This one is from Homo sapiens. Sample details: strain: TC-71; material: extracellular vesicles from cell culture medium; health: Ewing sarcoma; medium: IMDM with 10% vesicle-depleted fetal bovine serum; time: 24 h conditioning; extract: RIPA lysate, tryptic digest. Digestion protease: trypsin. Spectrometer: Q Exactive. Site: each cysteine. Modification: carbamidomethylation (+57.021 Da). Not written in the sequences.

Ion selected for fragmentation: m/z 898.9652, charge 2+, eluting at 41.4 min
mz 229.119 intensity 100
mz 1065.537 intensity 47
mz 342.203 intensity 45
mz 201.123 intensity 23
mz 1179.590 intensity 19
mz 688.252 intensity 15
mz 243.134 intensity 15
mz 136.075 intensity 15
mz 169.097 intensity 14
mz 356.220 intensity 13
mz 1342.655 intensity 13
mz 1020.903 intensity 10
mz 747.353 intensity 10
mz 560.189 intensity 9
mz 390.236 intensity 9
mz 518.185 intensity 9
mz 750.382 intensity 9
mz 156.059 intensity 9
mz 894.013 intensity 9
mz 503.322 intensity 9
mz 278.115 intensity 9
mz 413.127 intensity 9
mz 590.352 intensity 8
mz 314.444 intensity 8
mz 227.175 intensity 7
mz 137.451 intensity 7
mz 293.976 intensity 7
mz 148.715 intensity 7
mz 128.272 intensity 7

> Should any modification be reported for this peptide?
No, nothing to report.

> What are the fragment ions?
y4 = 390.236, y5 = 503.322, y6 = 590.352, y7 = 750.382, y10 = 1065.537, y11 = 1179.590, y12 = 1342.655, b2 = 229.119, b3 = 342.203, a2 = 201.123, internal PA = 169.097, internal LL = 227.175, internal EL = 243.134, internal YN = 278.115, internal ELL = 356.220, immonium Y = 136.075

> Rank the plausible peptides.
VELLYNPAFCSLATAK - 0.99

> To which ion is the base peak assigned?
The peak at m/z 229.119 is the ion b2, which here means the first 2 residues (VE), charge 1+.

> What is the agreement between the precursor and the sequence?
By calculation the m/z is 898.9662, which means an error of -1.1 ppm.

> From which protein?
Complement C3 (C3, Q2UVX4, Bos taurus), residues 863 to 878.